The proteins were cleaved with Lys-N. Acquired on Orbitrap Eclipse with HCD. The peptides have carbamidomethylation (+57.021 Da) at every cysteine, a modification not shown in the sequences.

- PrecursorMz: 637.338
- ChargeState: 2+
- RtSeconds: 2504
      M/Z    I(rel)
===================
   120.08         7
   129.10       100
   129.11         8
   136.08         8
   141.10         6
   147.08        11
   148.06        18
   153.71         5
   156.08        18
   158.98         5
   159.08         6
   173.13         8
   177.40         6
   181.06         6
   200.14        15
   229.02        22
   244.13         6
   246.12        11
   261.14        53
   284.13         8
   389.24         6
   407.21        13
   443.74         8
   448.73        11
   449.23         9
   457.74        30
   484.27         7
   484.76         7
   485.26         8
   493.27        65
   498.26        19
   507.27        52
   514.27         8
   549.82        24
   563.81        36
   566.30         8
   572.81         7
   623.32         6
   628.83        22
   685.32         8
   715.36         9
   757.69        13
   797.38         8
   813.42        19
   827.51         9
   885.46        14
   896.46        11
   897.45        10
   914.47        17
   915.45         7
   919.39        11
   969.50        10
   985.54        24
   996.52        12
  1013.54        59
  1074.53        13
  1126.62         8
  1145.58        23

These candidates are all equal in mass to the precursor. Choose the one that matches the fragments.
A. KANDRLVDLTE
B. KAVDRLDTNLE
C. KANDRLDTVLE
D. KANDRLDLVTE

C

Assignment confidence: 99%
Fragment ions: 129.11 (immonium R), 148.06 (y1), 200.14 (b2), 261.14 (y2), 407.21 (b7^2), 448.73 (b8-18^2), 449.23 (b8-17^2), 457.74 (b8^2), 498.26 (b9-18^2), 507.27 (b9^2), 563.81 (b10^2), 628.83 (precursor-17^2), 813.42 (b7), 896.46 (b8-18), 897.45 (b8-17), 914.47 (b8), 985.54 (a9), 996.52 (b9-17), 1013.54 (b9), 1074.53 (y9), 1126.62 (b10), 1145.58 (y10)